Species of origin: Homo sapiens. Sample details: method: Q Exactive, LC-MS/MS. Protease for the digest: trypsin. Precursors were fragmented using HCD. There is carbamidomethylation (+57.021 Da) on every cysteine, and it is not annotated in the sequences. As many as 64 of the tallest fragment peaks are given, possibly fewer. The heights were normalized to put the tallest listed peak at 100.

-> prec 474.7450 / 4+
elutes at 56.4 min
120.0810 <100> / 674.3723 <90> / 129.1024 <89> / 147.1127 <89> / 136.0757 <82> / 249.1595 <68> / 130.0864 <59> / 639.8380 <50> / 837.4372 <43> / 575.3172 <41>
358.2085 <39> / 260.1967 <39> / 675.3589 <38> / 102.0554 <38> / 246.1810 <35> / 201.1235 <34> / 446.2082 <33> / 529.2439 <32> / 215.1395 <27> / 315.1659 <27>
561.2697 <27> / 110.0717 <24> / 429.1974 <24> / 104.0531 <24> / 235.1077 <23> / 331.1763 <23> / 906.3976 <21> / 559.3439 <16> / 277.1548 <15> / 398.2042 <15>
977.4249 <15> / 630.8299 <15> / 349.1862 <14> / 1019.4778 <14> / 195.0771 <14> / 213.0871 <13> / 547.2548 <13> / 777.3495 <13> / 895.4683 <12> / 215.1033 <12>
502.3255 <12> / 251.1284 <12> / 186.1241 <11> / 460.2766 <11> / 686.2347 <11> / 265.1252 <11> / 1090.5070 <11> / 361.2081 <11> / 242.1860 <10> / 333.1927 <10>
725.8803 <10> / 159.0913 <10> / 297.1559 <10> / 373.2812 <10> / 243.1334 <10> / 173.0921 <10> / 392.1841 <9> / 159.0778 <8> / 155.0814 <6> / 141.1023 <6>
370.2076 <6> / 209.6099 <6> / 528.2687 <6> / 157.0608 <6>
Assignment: KGEMTAEERSQFEILK (firm, 99%)
Monoisotopic mass: 1894.9459 Da
Error: +2.6 ppm
Intensity explained: 47%
Bonds covered: 10 of 15
Protein match: Probable ATP-dependent RNA helicase DDX27 (DDX27, Q96GQ7)
Residues: 660-675
Species: Homo sapiens
Neutral mass: 1894.951 Da
Assigned peaks:
120.0810 → imm(F)
129.1024 → y1-H2O
147.1127 → y1
130.0864 → y1-NH3
639.8380 → y10++
575.3172 → y9++
260.1967 → y2
675.3589 → y11++
102.0554 → imm(E)
446.2082 → b4
529.2439 → b5-H2O
315.1659 → b3
104.0531 → imm(M)
630.8299 → y10-H2O++
547.2548 → b5
502.3255 → y4
186.1241 → b2
265.1252 → b5-H2O++
242.1860 → y2-H2O
725.8803 → y12++
297.1559 → b3-H2O
373.2812 → y3